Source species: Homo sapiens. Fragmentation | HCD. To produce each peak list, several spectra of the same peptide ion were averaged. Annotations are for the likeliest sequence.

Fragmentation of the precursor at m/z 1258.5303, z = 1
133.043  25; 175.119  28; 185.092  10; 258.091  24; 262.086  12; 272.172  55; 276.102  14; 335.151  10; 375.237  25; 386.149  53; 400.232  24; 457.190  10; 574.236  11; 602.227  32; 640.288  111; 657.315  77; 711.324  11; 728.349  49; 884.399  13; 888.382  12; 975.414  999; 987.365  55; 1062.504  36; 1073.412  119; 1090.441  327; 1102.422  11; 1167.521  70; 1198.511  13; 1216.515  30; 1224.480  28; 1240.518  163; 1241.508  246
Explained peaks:
mz,ion
975.414,y(8)
1090.441,y(9)
1241.508,parent-NH3
1240.518,parent-H2O
1073.412,y(9)-NH3
640.288,y(5)-NH3
657.315,y(5)
272.172,y(2)
987.365,b(9)
386.149,PC[+57.0215]Q internal
728.349,y(6)
602.227,b(6)
175.119,y(1)
133.043,C(cam) immonium
400.232,y(3)
258.091,PC[+57.0215] internal
888.382,y(7)
574.236,a(6)
711.324,y(6)-NH3
457.190,APC[+57.0215]Q internal
Likeliest peptide: APDSC[+57.0215]APC[+57.0215]QPR (confidence 0.99)
Modified residues: carbamidomethylation on C5 and carbamidomethylation on C8
Chemical formula: C49H79N17O18S2
Calculated mass: 1257.5230 Da
Intensity explained: 90%
Protein: Keratin, type II cuticular Hb5 (KRT85, P78386)
Residues: 482-492